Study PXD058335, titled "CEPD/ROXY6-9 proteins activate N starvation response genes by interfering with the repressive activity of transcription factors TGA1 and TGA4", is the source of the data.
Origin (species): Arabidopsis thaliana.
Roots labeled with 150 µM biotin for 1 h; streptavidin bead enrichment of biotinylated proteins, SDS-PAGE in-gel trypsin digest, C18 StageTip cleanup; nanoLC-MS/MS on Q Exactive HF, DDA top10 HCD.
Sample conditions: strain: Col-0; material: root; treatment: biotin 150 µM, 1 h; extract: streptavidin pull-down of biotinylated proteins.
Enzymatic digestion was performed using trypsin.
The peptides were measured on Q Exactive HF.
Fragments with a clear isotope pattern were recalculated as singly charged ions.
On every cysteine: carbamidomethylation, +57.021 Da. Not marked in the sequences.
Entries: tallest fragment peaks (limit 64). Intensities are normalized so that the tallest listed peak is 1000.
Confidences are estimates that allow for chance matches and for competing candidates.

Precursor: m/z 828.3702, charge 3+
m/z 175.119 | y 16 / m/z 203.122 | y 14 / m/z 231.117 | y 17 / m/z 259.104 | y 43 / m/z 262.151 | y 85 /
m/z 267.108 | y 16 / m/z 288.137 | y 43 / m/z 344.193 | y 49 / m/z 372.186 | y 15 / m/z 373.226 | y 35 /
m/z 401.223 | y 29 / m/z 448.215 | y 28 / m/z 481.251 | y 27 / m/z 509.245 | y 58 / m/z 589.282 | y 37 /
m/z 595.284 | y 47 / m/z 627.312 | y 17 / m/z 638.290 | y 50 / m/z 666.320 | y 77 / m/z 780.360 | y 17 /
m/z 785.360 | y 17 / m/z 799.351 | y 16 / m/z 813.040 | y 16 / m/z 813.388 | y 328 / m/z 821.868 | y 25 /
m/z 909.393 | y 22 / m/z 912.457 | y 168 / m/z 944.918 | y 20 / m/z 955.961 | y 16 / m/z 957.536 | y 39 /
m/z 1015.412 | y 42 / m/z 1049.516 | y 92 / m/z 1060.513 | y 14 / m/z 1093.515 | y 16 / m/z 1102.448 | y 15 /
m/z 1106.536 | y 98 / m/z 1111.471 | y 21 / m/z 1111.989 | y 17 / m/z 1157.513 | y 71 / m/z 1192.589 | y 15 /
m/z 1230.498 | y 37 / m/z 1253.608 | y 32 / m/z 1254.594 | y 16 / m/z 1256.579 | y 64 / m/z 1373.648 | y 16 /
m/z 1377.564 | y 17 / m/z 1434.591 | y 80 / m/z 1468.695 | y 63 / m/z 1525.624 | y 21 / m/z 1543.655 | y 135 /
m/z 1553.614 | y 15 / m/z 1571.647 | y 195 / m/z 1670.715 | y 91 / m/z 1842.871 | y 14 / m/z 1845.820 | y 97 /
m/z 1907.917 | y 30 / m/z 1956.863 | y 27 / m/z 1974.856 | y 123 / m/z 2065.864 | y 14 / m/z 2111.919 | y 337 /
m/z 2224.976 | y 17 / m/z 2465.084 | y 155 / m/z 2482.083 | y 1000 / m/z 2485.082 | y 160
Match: SGGGIHEFS[+27.9949]DSQFGHVFAFGESR
Conf.: good
Mods: formylation on S9 | Formula: C110H151N31O36 | Calculated mass: 2482.0938 Da | Error: -2.0 ppm | Share of listed intensity explained: 57% | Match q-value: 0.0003
Peaks accounted for:
m/z 175.119 | y 16 | ann y1 / m/z 203.122 | y 14 | ann ? / m/z 231.117 | y 17 | ann ? / m/z 259.104 | y 43 | ann b4 / m/z 262.151 | y 85 | ann y2 /
m/z 267.108 | y 16 | ann int(HE) / m/z 288.137 | y 43 | ann ? / m/z 344.193 | y 49 | ann a5 / m/z 372.186 | y 15 | ann b5 / m/z 373.226 | y 35 | ann ? /
m/z 401.223 | y 29 | ann ? / m/z 448.215 | y 28 | ann y4 / m/z 481.251 | y 27 | ann a6 / m/z 509.245 | y 58 | ann b6 / m/z 589.282 | y 37 | ann ? /
m/z 595.284 | y 47 | ann y5 / m/z 627.312 | y 17 | ann y11²⁺ / m/z 638.290 | y 50 | ann b7 / m/z 666.320 | y 77 | ann y6 / m/z 780.360 | y 17 | ann ? /
m/z 785.360 | y 17 | ann b8 / m/z 799.351 | y 16 | ann ? / m/z 813.040 | y 16 | ann ? / m/z 813.388 | y 328 | ann y7 / m/z 821.868 | y 25 | ann ? /
m/z 909.393 | y 22 | ann b17²⁺ / m/z 912.457 | y 168 | ann y8 / m/z 944.918 | y 20 | ann b18²⁺ / m/z 955.961 | y 16 | ann ? / m/z 957.536 | y 39 | ann ? /
m/z 1015.412 | y 42 | ann b10 / m/z 1049.516 | y 92 | ann y9 / m/z 1060.513 | y 14 | ann ? / m/z 1093.515 | y 16 | ann ? / m/z 1102.448 | y 15 | ann b11 /
m/z 1106.536 | y 98 | ann y10 / m/z 1111.471 | y 21 | ann b21²⁺ / m/z 1111.989 | y 17 | ann ? / m/z 1157.513 | y 71 | ann ? / m/z 1192.589 | y 15 | ann ? /
m/z 1230.498 | y 37 | ann b12 / m/z 1253.608 | y 32 | ann y11 / m/z 1254.594 | y 16 | ann ? / m/z 1256.579 | y 64 | ann ? / m/z 1373.648 | y 16 | ann ? /
m/z 1377.564 | y 17 | ann b13 / m/z 1434.591 | y 80 | ann b14 / m/z 1468.695 | y 63 | ann y13 / m/z 1525.624 | y 21 | ann ? / m/z 1543.655 | y 135 | ann a15 /
m/z 1553.614 | y 15 | ann ? / m/z 1571.647 | y 195 | ann b15 / m/z 1670.715 | y 91 | ann b16 / m/z 1842.871 | y 14 | ann ? / m/z 1845.820 | y 97 | ann y16 /
m/z 1907.917 | y 30 | ann ? / m/z 1956.863 | y 27 | ann y17-H2O / m/z 1974.856 | y 123 | ann y17 / m/z 2065.864 | y 14 | ann ? / m/z 2111.919 | y 337 | ann y18 /
m/z 2224.976 | y 17 | ann ? / m/z 2465.084 | y 155 | ann ? / m/z 2482.083 | y 1000 | ann ? / m/z 2485.082 | y 160 | ann ?